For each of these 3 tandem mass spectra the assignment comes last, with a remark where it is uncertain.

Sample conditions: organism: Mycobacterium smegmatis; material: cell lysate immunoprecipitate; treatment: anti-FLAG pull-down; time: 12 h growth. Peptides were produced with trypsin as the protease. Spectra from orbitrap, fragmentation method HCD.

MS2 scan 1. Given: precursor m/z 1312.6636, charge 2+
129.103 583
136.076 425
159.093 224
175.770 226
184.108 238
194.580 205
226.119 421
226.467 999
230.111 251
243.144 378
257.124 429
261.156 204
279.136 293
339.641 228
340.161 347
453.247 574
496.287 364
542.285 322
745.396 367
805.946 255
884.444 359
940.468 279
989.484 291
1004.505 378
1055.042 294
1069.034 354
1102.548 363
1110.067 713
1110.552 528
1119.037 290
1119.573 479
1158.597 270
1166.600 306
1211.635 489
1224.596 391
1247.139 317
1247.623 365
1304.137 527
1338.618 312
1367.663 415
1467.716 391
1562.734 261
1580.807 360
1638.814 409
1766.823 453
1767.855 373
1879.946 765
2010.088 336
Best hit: NKPGVYTKVCNYVNWIQQTIAAN, 80%
Annotation:
mz,ion
745.396,y7
1158.597,y10
243.144,b2
496.287,b5
1367.663,b12
1580.807,b14
1879.946,b16
940.468,b16^2
1004.505,b17^2
257.124,y3-H2O
1247.139,y22-NH3^2
226.119,b2-NH3
1110.067,b19-H2O^2
1110.552,b19-NH3^2
1166.600,b20-H2O^2
1304.137,prec-NH3^2
136.076,immonium Y
159.093,immonium W

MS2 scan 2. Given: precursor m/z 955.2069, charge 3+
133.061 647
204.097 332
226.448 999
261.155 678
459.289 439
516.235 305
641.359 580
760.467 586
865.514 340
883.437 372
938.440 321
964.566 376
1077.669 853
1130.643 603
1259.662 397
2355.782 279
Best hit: (fo)-VIQSGKPLLIIAEDVEGEALSTLVVNK, 25%; VIQSGK(fo)PLLIIAEDVEGEALSTLVVNK, 5%
Annotation (top candidate):
mz,ion
261.155,y2
459.289,y4
760.467,y7
1130.643,y11
1259.662,y12
641.359,b6
964.566,b9
1077.669,b10

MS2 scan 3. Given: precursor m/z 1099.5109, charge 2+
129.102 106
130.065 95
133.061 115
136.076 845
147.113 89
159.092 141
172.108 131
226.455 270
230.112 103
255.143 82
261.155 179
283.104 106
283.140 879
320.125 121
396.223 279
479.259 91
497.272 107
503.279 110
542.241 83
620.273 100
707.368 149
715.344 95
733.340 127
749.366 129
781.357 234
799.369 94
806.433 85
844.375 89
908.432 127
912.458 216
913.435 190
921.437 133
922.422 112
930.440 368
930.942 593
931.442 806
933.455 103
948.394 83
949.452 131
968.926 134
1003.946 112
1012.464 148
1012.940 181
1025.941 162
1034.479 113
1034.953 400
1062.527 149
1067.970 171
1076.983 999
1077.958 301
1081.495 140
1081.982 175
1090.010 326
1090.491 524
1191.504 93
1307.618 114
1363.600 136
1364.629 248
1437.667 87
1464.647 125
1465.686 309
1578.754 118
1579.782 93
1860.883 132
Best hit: SSYPGQITGN(-nh3)MIC(cam)VGFLEGGK, 30%
Annotation:
mz,ion
147.113,y1
261.155,y3
503.279,y5
707.368,y7
806.433,y8
1307.618,y12
1364.629,y13
1465.686,y14
1578.754,y15
1860.883,y18
930.942,y18^2
1012.464,y19^2
620.273,b6
733.340,b7
129.102,y1-H2O
949.452,y9-NH3
1062.527,y10-NH3
781.357,y15-NH3^2
922.422,y18-NH3^2
1003.946,y19-NH3^2
320.125,b3-H2O
715.344,b7-H2O
1090.491,prec-H2O^2
283.140,PGQ internal
396.223,PGQI internal
497.272,PGQIT internal
136.076,immonium Y
931.442,y18^2 iso1